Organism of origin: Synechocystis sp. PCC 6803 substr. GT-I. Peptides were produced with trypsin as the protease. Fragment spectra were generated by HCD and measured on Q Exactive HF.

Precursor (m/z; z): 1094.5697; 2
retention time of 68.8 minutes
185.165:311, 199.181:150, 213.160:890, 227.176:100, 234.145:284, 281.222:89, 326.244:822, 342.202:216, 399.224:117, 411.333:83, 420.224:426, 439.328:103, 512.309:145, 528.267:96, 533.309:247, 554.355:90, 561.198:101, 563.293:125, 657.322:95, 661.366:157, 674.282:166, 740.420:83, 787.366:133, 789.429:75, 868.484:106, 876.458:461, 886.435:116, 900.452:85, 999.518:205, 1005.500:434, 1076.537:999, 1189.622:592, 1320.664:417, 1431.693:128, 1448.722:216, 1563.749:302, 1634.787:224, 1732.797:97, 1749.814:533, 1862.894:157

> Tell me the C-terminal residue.
The residue is lysine (K).

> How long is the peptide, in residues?
Residues: 19.

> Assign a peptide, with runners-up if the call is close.
LVLIDADQMIAESQQLWSK
Confidence: 99%
Other possibilities: none close

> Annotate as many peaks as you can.
a2 185.165
internal LI-CO 199.181
b2 213.160
internal LI 227.176
y2 234.145
b3 326.244
internal LID 342.202
a4 411.333
y3 420.224
b4 439.328
y4 533.309
b5 554.355
y5 661.366
b7 740.420
y6 789.429
b8 868.484
y7 876.458
b9 999.518
y8 1005.500
y9 1076.537
y10 1189.622
y11 1320.664
y12-NH3 1431.693
y12 1448.722
y13 1563.749
y14 1634.787
y15-NH3 1732.797
y15 1749.814
y16 1862.894

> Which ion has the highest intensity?
The ion y9 accounts for m/z 1076.537: the last 9 residues (AESQQLWSK), charge 1+.

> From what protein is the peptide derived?
PatA subfamily (sll0038, Q55448), residues 157 to 175.

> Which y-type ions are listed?
y2, y3, y4, y5, y6, y7, y8, y9, y10, y11, y12, y13, y14, y15 and y16.